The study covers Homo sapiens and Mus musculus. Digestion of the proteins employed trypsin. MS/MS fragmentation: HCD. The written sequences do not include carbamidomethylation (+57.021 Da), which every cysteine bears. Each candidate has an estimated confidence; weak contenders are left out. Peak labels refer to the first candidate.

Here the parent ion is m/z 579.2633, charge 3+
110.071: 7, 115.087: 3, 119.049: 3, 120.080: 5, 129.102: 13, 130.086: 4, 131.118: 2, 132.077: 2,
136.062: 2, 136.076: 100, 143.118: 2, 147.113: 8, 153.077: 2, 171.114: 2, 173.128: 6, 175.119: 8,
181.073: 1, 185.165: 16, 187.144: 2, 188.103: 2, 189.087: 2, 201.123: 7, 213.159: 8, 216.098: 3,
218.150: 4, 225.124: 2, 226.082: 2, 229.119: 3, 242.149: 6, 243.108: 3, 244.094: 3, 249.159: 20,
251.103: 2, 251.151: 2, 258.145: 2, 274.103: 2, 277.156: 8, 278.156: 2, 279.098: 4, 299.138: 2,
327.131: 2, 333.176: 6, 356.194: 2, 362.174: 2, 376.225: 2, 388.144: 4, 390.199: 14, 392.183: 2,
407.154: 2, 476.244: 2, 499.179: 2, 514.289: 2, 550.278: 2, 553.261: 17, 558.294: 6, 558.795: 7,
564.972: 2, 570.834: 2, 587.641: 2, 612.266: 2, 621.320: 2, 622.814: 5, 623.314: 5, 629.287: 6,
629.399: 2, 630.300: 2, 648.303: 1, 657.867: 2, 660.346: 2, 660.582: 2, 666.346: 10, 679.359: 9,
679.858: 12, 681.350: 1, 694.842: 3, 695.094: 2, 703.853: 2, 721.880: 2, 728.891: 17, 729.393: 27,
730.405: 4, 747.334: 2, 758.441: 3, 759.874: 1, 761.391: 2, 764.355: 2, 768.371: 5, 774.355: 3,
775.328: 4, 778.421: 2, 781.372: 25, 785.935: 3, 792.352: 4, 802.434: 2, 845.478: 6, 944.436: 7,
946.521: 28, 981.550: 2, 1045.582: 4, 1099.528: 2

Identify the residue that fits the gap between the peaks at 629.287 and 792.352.
The residue matching the gap of 163.065 is tyrosine (Y), residue mass 163.063.

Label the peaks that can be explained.
  147.11 y_1 +K
  333.18 y_3 +GE
  390.20 y_4 +G
  553.26 y_5 +Y
  666.35 y_6 +L
  781.37 y_7 +D
  944.44 y_8 +Y
  242.15 b_2 +IQ
  356.19 b_3 +N
  629.29 b_6 +TGD
  792.35 b_7 +Y
  129.10 y_1-H2O
  130.09 y_1-NH3
  258.15 y_2-H2O
  225.12 b_2-NH3
  612.27 b_6-NH3
  775.33 b_7-NH3
  764.36 a_7
  226.08 GGE-H2O internal
  244.09 GGE internal
  274.10 TGD internal
  388.14 NTGD internal
  392.18 YDL internal
  407.15 YGGE internal
  499.18 GDYY internal
  136.08 Y immonium

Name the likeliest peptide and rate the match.
IQNTGDYYDLYGGEK (confident)
Probable second peptide in the scan: IVTSEEVIIR (2+), giving y_1 175.12, b_2 213.16, y_5 629.40, y_6 758.44, y_8 946.52, y_9 1045.58